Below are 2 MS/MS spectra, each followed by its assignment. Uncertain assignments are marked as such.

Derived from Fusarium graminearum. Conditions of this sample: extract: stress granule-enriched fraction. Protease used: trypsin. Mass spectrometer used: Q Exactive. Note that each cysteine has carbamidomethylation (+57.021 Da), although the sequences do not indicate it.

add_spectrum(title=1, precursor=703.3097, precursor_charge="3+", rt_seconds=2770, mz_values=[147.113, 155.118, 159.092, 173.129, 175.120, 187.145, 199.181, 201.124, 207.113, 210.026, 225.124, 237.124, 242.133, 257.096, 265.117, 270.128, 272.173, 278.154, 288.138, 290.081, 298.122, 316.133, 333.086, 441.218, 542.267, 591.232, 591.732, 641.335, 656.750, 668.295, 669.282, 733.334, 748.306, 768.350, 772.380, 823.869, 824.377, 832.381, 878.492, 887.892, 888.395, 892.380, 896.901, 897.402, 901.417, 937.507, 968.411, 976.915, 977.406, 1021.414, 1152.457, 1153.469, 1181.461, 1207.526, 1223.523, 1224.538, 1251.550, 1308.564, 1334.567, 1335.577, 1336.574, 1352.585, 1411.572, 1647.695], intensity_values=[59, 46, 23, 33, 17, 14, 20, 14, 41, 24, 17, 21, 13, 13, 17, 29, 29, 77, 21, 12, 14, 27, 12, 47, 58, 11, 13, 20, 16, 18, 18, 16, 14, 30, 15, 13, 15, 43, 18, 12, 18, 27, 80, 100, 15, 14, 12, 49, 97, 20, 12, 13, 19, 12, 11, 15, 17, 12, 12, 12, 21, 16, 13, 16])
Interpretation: (+42.01)-LCEQAERYDEMVTYMK
P(correct): 80%
Neutral mass: 2106.907 Da
Ions assigned:
147.113 → y1
173.129 → VT-CO internal
201.124 → VT internal
237.124 → TY-CO internal
265.117 → TY internal
278.154 → y2
288.138 → a2
290.081 → CE internal
298.122 → b2-H2O
316.133 → b2
441.218 → y3
542.267 → y4
641.335 → y5
768.350 → y12++
772.380 → y6
823.869 → y13-NH3++
824.377 → y13-NH3++ iso1
832.381 → y13++
887.892 → y14-H2O++
888.395 → y14-NH3++
896.901 → y14++
897.402 → y14++ iso1
901.417 → y7
968.411 → y15-NH3++
976.915 → y15++

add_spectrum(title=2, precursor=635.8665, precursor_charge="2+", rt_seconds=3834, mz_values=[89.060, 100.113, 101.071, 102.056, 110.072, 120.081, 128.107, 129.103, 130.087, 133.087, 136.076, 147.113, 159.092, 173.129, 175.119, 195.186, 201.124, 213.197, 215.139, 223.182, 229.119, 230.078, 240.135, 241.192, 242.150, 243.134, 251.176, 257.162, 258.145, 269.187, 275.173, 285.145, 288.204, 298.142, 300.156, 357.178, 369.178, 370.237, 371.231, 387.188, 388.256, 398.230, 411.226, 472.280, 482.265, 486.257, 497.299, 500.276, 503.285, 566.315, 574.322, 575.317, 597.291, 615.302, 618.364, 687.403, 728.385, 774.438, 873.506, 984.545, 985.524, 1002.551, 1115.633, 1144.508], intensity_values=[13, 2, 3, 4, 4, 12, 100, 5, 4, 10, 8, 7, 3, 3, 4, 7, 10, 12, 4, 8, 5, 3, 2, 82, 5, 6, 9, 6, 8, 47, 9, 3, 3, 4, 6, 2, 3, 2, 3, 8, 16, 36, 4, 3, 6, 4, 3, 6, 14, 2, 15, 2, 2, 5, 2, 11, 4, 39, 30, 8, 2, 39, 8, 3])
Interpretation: (+42.01)-ILEVSLADLQK
P(correct): 80%
Neutral mass: 1269.718 Da
Ions assigned:
101.071 → imm Q
102.056 → imm E
128.107 → a1
129.103 → y1-H2O
130.087 → y1-NH3
147.113 → y1
173.129 → SL-CO internal
201.124 → SL internal
215.139 → LE-CO internal
229.119 → EV internal
241.192 → a2
242.150 → LQ internal
243.134 → LE internal
251.176 → b2-H2O
257.162 → y2-H2O
258.145 → y2-NH3
269.187 → b2
275.173 → y2
300.156 → LAD internal
357.178 → DLQ internal
370.237 → a3
371.231 → y3-NH3
387.188 → SLAD internal
388.256 → y3
398.230 → b3
486.257 → y4-NH3
497.299 → b4
503.285 → y4
566.315 → b5-H2O
574.322 → y5
687.403 → y6
774.438 → y7
873.506 → y8
984.545 → y9-H2O
985.524 → y9-NH3
1002.551 → y9
1115.633 → y10